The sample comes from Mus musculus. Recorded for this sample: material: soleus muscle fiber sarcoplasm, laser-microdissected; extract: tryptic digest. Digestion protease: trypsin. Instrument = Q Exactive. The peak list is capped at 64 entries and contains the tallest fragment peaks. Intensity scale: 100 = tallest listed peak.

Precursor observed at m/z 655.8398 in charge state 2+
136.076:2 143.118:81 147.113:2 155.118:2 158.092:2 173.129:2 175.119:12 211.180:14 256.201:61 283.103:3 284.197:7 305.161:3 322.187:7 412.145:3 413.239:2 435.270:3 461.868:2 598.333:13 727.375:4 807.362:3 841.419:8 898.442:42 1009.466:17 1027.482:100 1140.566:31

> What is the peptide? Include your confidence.
GLIEGLDYQFR
Estimated confidence: 0.99
Close rivals: none found

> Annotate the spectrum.
immonium Y: 136.076
a2: 143.118
y1-NH3: 158.092
y1: 175.119
a3: 256.201
b3: 284.197
y2-NH3: 305.161
y2: 322.187
b4: 413.239
y6: 841.419
y7: 898.442
y8-H2O: 1009.466
y8: 1027.482
y9: 1140.566